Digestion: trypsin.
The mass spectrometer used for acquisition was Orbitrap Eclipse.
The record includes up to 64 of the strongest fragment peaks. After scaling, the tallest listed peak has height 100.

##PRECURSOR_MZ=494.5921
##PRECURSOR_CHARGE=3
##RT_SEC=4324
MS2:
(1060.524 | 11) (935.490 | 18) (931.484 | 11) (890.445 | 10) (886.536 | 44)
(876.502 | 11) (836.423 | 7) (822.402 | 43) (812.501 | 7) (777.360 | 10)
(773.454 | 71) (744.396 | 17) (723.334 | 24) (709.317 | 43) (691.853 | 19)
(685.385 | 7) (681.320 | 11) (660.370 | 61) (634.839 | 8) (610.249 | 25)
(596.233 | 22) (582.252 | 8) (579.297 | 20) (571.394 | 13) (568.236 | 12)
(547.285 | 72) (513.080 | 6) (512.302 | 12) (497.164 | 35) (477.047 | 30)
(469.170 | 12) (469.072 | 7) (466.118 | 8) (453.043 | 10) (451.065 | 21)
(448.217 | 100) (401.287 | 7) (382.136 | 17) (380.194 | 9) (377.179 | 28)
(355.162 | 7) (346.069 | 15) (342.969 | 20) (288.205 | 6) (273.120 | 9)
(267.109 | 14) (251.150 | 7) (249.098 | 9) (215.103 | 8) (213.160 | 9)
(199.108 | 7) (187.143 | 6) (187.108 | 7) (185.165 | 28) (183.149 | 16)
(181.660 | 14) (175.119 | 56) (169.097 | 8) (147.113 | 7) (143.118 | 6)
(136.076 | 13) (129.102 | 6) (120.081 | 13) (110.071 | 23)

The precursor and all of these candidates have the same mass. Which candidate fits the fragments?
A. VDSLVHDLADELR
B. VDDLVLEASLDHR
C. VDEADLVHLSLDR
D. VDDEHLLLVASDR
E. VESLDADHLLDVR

Candidate D, VDDEHLLLVASDR.

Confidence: very high, 99%
Peak assignments:
110.071 Imm-H
175.119 y1
185.165 int(LV-CO)
187.108 a2
213.160 int(LV)
215.103 b2
249.098 int(EH-H2O)
251.150 int(HL)
267.109 int(EH)
273.120 y2-NH3
355.162 b6^2+
377.179 y3
380.194 int(EHL)
382.136 int(DEH)
448.217 y4
497.164 int(DDEH)
512.302 y9^2+
547.285 y5
568.236 a5
596.233 b5
660.370 y6
681.320 a6
691.853 y12^2+
709.317 b6
773.454 y7
822.402 b7
886.536 y8
935.490 b8